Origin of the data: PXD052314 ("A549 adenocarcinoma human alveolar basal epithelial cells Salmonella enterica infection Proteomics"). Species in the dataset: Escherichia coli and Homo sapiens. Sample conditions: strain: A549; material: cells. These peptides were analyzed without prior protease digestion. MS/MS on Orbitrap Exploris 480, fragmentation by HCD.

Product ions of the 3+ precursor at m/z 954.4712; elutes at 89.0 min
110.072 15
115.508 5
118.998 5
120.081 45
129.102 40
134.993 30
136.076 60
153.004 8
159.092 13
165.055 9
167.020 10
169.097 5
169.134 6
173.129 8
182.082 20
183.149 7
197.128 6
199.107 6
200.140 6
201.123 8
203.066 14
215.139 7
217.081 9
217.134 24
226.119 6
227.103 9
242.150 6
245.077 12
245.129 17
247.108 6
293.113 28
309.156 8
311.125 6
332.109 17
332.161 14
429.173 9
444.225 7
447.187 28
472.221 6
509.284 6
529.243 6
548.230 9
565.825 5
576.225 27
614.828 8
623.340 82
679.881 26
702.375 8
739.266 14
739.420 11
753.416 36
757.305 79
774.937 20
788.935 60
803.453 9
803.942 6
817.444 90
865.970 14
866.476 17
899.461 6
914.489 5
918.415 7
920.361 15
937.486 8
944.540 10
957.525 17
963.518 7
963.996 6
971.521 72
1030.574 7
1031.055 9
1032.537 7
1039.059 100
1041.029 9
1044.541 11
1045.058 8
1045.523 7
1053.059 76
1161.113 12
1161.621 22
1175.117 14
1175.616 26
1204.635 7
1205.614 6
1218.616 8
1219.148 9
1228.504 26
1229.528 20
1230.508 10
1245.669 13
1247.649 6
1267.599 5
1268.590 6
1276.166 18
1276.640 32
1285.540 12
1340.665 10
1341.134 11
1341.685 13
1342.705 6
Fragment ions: 120.081 (imm F); 136.076 (imm Y); 182.082 (y(1)); 197.128 (int LT-H2O); 203.066 (int SD); 215.139 (int LT); 217.081 (int DE-CO); 217.134 (int PF-CO); 226.119 (int AGP); 245.077 (int DE); 245.129 (int PF); 293.113 (y(2)-H2O); 309.156 (int PPN); 311.125 (y(2)); 332.109 (int SDE); 332.161 (int PFS); 447.187 (int PFSD); 472.221 (int PPNY); 509.284 (b(8)²⁺); 565.825 (b(9)²⁺); 614.828 (b(10)-NH3²⁺); 623.340 (b(10)²⁺); 679.881 (b(11)²⁺); 753.416 (b(12)²⁺); 757.305 (y(6)); 788.935 (b(13)²⁺); 817.444 (b(14)²⁺); 865.970 (b(15)²⁺); 866.476 (b(15)²⁺ M+1); 914.489 (b(16)²⁺); 920.361 (y(7)); 971.521 (b(17)²⁺); 1044.541 (b(18)-NH3²⁺); 1053.059 (b(18)²⁺); 1175.117 (b(20)²⁺); 1175.616 (b(20)²⁺ M+1); 1218.616 (b(21)²⁺); 1245.669 (b(10)); 1285.540 (y(11)); 1340.665 (b(23)²⁺)
Peptide matches:
  NRNVRYLTLDIFAGPPNYPFSDEY, 99%
Chemical formula: C132H189N33O39
Calculated monoisotopic mass: 2860.3820 Da
Precursor mass error: +3.4 ppm
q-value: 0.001
Order not fixed by the main ion series: N1-T8, P19-F20